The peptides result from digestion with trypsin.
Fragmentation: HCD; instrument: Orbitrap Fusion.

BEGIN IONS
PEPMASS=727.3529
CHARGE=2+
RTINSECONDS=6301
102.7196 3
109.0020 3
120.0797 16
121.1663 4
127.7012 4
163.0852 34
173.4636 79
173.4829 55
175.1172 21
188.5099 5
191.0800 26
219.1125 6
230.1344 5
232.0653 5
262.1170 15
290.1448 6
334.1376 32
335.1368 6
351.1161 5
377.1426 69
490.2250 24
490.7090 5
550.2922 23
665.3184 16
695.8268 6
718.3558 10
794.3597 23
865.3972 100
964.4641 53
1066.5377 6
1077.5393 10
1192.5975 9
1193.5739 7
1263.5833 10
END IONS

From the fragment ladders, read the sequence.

Precursor m/z 727.3529, charge 2+, neutral mass 1452.691 Da.

y ions read from the C-terminal end; the starting point is water plus a proton (19.018):
y1 175.1172: +156.0994 = R
y2 290.1448: +115.0276 = D
y4 550.2922: +260.1474 = a gap that fits F + L/I (order open)
y5 665.3184: +115.0262 = D
y6 794.3597: +129.0413 = E
y7 865.3972: +71.0375 = A
y8 964.4641: +99.0669 = V
y9 1077.5393: +113.0752 = L/I
From the last y ion to the whole peptide (MH+): 376.16 = residues not identified by this step

b series from the N-terminal end, starting value H+ (1.007):
b1 191.0800: +190.0727 = F with the terminal +43.01
b2 262.1170: +71.0370 = A
b3 377.1426: +115.0256 = D
b4 490.2250: +113.0824 = L/I

That gives (carb)-FADLVAED{260.1474}DR; these steps do not settle the rest. Each L may be isoleucine.

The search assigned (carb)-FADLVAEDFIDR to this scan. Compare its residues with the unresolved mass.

The gap of 260.1474 is FI, calculated 260.152.
Its calculated mass is 1452.689 Da, and the precursor gives 1452.691.

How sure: 0.90
Interpreted peaks:
m/z 120.0797: Imm-F
m/z 163.0852: a1+
m/z 175.1172: y1+
m/z 191.0800: b1+
m/z 262.1170: b2+
m/z 290.1448: y2+
m/z 377.1426: b3+
m/z 490.2250: b4+
m/z 550.2922: y4+
m/z 665.3184: y5+
m/z 794.3597: y6+
m/z 865.3972: y7+
m/z 964.4641: y8+
m/z 1077.5393: y9+